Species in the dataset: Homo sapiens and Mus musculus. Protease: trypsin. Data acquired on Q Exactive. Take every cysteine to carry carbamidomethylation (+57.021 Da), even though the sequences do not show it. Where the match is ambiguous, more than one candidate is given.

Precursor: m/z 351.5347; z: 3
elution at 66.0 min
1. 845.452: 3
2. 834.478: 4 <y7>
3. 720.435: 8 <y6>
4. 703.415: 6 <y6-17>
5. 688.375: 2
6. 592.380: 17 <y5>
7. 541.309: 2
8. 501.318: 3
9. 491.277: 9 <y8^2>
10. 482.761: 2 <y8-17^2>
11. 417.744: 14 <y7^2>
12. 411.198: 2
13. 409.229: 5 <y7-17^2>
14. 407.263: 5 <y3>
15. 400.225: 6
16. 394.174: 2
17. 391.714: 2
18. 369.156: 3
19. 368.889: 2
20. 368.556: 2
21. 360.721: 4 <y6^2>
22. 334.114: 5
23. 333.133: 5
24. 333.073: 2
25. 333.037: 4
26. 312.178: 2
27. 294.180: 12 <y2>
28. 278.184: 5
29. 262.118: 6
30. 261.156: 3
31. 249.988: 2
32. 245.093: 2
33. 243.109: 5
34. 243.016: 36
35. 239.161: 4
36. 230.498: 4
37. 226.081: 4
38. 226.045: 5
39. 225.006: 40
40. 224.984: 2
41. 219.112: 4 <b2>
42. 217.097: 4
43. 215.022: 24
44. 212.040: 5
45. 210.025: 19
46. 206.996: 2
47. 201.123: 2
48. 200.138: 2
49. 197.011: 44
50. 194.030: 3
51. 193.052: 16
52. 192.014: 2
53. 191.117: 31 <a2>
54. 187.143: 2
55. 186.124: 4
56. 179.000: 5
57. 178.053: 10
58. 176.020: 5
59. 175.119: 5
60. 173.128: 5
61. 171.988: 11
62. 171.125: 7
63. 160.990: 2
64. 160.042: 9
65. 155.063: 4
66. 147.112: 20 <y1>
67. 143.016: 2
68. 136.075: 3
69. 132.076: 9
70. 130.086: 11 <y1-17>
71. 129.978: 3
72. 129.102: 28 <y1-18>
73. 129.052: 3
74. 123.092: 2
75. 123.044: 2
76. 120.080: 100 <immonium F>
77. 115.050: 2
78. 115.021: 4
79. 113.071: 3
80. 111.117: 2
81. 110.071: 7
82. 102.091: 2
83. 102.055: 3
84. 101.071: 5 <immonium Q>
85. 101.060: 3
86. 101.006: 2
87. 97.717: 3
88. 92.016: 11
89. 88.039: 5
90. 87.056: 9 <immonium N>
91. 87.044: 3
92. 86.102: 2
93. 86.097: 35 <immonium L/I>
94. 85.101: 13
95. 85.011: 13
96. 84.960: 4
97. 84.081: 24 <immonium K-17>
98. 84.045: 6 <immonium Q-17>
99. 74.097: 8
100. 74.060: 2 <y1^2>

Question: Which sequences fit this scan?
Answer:
1. AFNQGKIFK, probability 99%

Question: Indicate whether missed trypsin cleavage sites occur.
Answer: Number missed: 1, directly after K6.